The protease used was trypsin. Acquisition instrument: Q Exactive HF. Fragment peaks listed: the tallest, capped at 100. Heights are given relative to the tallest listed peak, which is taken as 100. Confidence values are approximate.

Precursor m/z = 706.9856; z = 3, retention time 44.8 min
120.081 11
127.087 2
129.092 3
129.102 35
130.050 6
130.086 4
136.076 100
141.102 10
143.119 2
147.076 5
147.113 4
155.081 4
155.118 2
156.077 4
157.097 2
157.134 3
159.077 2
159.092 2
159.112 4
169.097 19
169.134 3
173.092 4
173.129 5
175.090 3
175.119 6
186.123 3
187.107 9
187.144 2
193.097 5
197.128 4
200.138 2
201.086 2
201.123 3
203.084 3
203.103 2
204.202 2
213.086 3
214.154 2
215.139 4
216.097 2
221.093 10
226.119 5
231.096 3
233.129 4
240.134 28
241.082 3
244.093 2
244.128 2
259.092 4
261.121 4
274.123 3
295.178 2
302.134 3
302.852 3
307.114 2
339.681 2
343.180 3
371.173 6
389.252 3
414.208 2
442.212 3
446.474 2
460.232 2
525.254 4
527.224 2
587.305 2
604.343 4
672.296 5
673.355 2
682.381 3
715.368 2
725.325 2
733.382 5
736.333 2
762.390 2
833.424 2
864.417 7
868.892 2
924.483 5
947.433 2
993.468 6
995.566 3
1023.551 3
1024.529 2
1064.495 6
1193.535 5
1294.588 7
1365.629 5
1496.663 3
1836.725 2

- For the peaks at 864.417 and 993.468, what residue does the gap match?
  The gap comes to 129.051. The residue that fits is glutamate (E), residue mass 129.043.

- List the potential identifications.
  YGYPAAMATEAEMENTNKK (confident)

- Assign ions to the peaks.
  129.102 = y1-H2O, 130.086 = y1-NH3, 136.076 = imm Y, 147.113 = y1, 193.097 = a2, 203.084 = b2-H2O, 221.093 = b2, 240.134 = internal PAA, 274.123 = internal AAM, 302.134 = internal ATE, 371.173 = internal PAAM, 389.252 = y3, 442.212 = internal PAAMA, 587.305 = y5-NH3, 604.343 = y5, 715.368 = y6-H2O, 733.382 = y6, 864.417 = y7, 993.468 = y8, 1064.495 = y9, 1193.535 = y10, 1294.588 = y11, 1365.629 = y12, 1496.663 = y13

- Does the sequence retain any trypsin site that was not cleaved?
  Number missed: 1, directly after K18.

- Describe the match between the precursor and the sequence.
  The calculated value is m/z 706.9872, and the resulting error is -2.3 ppm.

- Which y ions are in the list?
  y1, y3, y5, y6, y7, y8, y9, y10, y11, y12 and y13.